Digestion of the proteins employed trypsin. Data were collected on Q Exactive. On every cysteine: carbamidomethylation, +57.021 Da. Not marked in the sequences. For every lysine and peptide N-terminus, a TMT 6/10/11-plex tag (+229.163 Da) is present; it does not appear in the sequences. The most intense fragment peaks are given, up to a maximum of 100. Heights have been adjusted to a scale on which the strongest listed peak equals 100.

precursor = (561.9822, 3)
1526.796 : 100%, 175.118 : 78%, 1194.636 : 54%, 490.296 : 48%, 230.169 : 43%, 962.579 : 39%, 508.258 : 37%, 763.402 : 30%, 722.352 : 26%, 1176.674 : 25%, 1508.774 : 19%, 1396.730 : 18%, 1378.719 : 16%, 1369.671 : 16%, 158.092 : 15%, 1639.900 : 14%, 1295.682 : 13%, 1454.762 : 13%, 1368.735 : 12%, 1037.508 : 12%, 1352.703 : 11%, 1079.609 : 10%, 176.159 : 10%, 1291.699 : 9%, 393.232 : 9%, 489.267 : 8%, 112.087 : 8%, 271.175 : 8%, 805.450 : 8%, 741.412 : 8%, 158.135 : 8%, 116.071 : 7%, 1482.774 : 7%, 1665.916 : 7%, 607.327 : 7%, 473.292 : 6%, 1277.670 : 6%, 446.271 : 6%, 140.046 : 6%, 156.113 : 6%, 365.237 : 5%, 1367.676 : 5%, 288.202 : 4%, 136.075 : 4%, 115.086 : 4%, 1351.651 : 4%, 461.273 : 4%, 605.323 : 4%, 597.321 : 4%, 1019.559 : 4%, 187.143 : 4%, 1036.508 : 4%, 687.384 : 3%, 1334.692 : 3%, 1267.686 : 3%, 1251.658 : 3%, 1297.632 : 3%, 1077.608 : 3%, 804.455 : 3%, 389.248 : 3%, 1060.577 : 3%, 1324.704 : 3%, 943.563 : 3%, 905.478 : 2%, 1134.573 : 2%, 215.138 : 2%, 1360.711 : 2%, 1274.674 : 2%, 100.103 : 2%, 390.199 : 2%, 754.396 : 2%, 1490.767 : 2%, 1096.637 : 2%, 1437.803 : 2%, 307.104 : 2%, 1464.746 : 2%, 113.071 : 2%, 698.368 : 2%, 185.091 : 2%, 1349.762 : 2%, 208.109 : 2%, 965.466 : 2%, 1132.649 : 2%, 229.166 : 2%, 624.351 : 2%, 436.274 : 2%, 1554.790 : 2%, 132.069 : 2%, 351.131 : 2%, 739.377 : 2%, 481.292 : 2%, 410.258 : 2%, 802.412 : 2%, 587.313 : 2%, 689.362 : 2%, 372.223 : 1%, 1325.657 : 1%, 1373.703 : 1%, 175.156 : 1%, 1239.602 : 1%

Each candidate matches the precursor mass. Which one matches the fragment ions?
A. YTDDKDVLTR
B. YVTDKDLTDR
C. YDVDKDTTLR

YDVDKDTTLR (C). Matched fragment ions of the b and y series: 5 for A, 3 for B and 17 for C.

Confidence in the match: 99%
Matched peaks:
112.087  imm(R-NH3)
136.075  imm(Y)
158.092  y1-NH3
175.118  y1
187.143  TL-CO internal
215.138  TL internal
230.169  tag ion
271.175  y2-NH3
288.202  y2
365.237  a1
372.223  y3-NH3
389.248  y3
393.232  b1
473.292  DK internal
490.296  y4
508.258  b2
587.313  y5-H2O
605.323  y5
607.327  b3
687.384  DVDK internal
689.362  DKDT internal
722.352  b4
962.579  y6
1060.577  y7-NH3
1077.608  y7
1079.609  b5
1176.674  y8
1194.636  b6
1267.686  a7
1274.674  y9-NH3
1277.670  b7-H2O
1291.699  y9
1295.682  b7
1368.735  a8
1378.719  b8-H2O
1396.730  b8